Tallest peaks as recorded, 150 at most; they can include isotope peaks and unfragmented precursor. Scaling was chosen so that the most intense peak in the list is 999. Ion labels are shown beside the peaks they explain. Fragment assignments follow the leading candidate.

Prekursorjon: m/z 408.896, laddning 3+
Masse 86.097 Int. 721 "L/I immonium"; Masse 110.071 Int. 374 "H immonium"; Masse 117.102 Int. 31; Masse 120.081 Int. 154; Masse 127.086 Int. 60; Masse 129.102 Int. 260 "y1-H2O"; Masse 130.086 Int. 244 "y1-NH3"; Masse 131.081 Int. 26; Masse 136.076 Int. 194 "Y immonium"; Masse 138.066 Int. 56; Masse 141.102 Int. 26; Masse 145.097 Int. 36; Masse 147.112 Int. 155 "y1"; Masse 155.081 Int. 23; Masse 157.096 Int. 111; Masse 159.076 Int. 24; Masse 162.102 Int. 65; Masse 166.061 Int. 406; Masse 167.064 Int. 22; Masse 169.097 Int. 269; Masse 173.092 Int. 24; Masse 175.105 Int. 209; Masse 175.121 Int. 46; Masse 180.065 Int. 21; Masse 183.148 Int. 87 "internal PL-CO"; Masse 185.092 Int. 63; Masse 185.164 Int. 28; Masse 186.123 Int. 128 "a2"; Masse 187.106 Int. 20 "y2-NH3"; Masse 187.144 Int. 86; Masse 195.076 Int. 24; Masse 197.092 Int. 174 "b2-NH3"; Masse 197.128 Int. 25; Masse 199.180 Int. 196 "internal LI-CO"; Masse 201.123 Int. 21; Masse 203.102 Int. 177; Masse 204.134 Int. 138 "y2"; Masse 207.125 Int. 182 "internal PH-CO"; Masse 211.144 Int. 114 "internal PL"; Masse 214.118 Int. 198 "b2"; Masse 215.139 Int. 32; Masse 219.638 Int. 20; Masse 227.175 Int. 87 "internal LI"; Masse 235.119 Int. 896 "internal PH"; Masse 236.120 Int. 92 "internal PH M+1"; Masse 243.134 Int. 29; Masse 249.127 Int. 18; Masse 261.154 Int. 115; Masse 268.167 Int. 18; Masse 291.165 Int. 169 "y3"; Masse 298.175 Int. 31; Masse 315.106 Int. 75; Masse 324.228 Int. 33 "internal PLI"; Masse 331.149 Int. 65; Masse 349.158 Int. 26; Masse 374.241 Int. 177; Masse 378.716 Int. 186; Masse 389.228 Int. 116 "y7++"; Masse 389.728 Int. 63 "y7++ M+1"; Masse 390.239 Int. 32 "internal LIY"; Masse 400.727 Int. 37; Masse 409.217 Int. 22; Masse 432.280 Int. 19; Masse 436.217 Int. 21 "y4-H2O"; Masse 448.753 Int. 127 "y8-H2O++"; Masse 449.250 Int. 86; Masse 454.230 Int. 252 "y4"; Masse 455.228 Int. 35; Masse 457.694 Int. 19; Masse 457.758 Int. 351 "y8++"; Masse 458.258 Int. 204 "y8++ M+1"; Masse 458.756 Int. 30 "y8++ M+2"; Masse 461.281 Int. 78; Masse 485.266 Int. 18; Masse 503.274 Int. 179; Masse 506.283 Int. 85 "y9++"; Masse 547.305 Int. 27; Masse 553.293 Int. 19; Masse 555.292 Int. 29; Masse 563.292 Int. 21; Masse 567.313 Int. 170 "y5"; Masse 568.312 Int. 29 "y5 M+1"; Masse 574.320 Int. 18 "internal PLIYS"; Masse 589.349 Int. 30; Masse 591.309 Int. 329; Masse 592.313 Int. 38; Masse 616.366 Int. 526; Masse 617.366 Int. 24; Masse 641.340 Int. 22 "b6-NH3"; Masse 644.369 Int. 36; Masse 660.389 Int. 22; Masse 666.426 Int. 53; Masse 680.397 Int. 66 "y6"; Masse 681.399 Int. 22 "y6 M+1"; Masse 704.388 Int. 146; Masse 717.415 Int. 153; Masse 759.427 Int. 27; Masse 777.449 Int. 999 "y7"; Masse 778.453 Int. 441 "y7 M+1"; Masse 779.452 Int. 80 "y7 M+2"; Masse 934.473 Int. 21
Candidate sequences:
1) VNPHPLIYSGK, probability 99%
Modifications: none; Molecular formula: C57H89N15O15; Backbone bonds with an ion: 9 of 10; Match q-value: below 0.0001; Precursor neutral mass: 1223.666 Da
Looks chimeric with: TTLELGGK (2+), giving 203.102 is b2, 261.154 is y3, 374.241 is y4, 616.366 is y6, 717.415 is y7

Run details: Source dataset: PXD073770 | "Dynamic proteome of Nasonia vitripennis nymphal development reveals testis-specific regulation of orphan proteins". Organism(s): Nasonia vitripennis. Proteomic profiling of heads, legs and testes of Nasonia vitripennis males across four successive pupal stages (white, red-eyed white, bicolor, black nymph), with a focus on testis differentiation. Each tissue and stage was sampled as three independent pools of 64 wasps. The peptides come from proteins digested with trypsin. Note that the instrument was Q Exactive HF.